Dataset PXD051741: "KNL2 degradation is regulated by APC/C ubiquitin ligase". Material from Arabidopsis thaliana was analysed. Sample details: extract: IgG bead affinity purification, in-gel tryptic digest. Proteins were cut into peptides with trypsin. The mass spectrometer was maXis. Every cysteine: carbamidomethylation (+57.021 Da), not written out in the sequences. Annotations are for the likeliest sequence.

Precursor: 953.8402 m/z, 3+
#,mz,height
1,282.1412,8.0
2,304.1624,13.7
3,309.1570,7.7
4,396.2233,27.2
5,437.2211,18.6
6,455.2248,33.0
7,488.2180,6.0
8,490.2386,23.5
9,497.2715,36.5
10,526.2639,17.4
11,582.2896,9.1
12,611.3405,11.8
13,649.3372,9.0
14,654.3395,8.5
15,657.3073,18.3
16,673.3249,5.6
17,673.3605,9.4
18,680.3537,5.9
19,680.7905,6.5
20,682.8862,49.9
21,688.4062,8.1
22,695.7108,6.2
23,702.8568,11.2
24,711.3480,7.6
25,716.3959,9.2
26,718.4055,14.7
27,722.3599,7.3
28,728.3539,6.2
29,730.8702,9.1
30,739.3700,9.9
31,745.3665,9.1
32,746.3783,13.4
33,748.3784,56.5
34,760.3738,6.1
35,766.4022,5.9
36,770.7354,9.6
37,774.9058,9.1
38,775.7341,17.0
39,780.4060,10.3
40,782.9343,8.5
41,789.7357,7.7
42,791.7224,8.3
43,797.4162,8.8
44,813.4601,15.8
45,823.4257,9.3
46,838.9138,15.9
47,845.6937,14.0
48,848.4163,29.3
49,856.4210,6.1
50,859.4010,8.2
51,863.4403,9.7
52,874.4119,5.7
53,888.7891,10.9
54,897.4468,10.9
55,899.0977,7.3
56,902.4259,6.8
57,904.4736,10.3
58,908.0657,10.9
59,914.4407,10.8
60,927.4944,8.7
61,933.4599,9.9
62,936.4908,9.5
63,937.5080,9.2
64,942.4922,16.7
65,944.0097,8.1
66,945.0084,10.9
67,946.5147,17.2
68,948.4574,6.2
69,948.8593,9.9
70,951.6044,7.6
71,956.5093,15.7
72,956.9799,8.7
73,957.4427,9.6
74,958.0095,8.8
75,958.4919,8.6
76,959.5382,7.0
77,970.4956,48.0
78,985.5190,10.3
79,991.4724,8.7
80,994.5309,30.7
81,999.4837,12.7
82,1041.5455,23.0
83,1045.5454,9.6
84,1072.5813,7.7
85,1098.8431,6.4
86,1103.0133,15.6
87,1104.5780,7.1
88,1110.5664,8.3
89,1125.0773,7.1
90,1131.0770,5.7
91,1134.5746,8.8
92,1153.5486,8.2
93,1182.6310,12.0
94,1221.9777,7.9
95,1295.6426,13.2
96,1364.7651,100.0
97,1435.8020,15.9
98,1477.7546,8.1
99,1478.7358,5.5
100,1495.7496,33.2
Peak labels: 304.1624 = y2+ | 490.2386 = y3+ | 813.4601 = y6+ | 927.4944 = y7+ | 1041.5455 = y8+ | 1364.7651 = y11+ | 682.8862 = y11++ | 1435.8020 = y12+ | 718.4055 = y12++ | 396.2233 = b4+ | 497.2715 = b5+ | 823.4257 = b8+ | 970.4956 = b9+ | 1495.7496 = b14+ | 1125.0773 = y19-NH3++ | 1478.7358 = b14-NH3+ | 455.2248 = int PQTQ | 526.2639 = int PQTQA
Assignment: NPAITPQTFPQTQAPIINNPLLWER
Reliability: near certain, 99%
Alternative assignments: none in contention
Modifications: none; Formula: C131H203N35O37; Theoretical neutral mass: 2858.5079 Da; Precursor error: -3.2 ppm; Precursor neutral mass: 2858.499 Da